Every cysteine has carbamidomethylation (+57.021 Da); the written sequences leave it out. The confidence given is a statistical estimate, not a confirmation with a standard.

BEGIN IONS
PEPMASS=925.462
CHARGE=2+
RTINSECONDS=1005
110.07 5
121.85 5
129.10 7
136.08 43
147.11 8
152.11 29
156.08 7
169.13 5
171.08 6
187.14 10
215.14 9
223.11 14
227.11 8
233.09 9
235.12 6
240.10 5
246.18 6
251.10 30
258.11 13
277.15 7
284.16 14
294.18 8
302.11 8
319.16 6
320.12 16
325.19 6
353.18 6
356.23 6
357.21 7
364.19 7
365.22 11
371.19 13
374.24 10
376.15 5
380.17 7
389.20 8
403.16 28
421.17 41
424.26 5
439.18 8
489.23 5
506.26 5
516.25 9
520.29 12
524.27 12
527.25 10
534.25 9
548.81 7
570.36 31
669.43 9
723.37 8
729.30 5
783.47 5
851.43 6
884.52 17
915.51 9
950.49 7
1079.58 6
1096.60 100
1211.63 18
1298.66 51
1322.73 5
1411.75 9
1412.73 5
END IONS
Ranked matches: {"YSSTISDPDTNVK[Crotonyl]QVK": "very strong"}
Elemental formula: C80H128N20O30 | Theoretical neutral mass: 1848.9105 Da | Explained intensity: 64% | Backbone bonds with an ion: 12 of 15 | Protein match: 2-oxoglutarate dehydrogenase E1 component (sucA, P0AFG5) | Protein positions: 76-91 | Species: Escherichia coli
Labelled peaks: y1-H2O (129.10) | Imm-Y (136.08) | y1 (147.11) | internal TI-CO (187.14) | internal TI (215.14) | a2 (223.11) | b2-H2O (233.09) | y2 (246.18) | b2 (251.10) | b3-H2O (320.12) | internal K[Crotonyl]Q (325.19) | y3-H2O (356.23) | y3-NH3 (357.21) | y3 (374.24) | internal SSTI (389.20) | b4-H2O (421.17) | internal VK[Crotonyl]Q (424.26) | b4 (439.18) | internal PDTNV (527.25) | b5-H2O (534.25) | y9^2 (548.81) | y4 (570.36) | y5 (669.43) | internal PDTNVK[Crotonyl] (723.37) | y6 (783.47) | y7 (884.52) | y9-NH3 (1079.58) | y9 (1096.60) | y10 (1211.63) | y11 (1298.66) | y12 (1411.75)

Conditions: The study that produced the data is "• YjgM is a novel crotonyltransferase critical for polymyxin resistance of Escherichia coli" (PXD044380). The specimen is from Escherichia coli. Sample details: material: whole-cell protein; genotype: wild type; extract: crotonyl-lysine peptide enrichment. Digested with trypsin. The mass spectrometer used was Q Exactive, with HCD as the fragmentation method.